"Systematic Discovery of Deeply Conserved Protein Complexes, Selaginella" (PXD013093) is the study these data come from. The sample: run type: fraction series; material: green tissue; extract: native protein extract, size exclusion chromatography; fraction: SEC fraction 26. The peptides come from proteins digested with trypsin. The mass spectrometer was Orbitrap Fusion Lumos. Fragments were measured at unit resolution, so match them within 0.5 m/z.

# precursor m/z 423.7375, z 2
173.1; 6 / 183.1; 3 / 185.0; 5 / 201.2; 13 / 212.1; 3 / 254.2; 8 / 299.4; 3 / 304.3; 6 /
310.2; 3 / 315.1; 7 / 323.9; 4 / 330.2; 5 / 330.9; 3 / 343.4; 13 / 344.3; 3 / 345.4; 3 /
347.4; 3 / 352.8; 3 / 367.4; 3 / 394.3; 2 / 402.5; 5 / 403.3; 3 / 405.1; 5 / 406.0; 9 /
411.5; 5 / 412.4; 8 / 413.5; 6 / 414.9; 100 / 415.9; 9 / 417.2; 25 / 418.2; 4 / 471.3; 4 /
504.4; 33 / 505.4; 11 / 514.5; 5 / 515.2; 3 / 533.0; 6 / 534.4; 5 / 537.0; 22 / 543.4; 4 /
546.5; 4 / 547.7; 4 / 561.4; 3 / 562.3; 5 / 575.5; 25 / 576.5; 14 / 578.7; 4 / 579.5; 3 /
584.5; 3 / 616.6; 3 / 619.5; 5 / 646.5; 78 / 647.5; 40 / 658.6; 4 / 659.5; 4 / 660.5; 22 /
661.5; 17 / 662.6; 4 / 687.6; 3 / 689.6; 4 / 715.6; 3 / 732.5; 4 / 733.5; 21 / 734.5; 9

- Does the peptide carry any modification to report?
  Modifications to report: none.

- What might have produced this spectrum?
  LSAASIER (very high)

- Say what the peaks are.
  414.9 (p-H2O²⁺), 646.5 (y6), 647.5 (y6 13C), 504.4 (y4), 575.5 (y5), 733.5 (y7), 201.2 (b2), 343.4 (b4), 505.4 (y4 13C), 734.5 (y7 13C), 254.2 (b3-H2O), 412.4 (b5-H2O), 304.3 (y2), 543.4 (b6), 715.6 (y7-H2O), 183.1 (b2-H2O)

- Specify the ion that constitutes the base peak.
  m/z: 414.9 | Ion: p-H2O²⁺ | Description: the whole peptide after loss of water

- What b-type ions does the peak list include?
  b2, b4 and b6.

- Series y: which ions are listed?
  y2, y4, y5, y6 and y7.